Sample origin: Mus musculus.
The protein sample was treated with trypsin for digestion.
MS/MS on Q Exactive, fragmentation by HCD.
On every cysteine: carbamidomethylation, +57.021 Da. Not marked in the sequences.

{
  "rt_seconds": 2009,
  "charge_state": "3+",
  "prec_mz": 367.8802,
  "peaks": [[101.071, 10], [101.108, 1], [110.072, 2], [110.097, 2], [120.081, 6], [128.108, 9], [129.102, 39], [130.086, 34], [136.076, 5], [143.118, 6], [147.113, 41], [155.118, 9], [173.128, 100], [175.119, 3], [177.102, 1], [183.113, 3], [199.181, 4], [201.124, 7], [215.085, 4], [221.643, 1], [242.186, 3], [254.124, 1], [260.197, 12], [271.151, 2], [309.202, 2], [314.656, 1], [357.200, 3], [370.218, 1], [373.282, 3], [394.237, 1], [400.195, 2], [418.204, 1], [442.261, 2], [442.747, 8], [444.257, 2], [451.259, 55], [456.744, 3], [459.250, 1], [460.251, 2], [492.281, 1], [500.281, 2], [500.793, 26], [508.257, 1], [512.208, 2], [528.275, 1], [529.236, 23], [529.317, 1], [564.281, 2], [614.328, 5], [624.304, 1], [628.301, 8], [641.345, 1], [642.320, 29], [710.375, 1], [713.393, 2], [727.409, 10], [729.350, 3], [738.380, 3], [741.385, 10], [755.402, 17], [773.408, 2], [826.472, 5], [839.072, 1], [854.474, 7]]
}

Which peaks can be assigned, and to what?
101.108: imm K
129.102: y(1)-H2O
130.086: y(1)-NH3
147.113: y(1)
173.128: a(2)
183.113: b(2)-H2O
201.124: b(2)
242.186: y(2)-H2O
260.197: y(2)
271.151: NR internal
370.218: VNR internal
373.282: y(3)
394.237: y(6)^2
400.195: NRE internal
442.747: y(7)-NH3^2
451.259: y(7)^2
492.281: y(8)-NH3^2
500.793: y(8)^2
528.275: REEL internal
529.236: NREE internal
729.350: b(6)

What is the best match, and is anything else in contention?
1. TVNREELLK - very high

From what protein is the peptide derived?
E3 ubiquitin-protein ligase TRIP12 (Trip12, G5E870), residues 1625 to 1633.

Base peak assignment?
The peak at m/z 173.128 is the ion a(2), which here means the first 2 residues (TV), charge 1+, minus CO.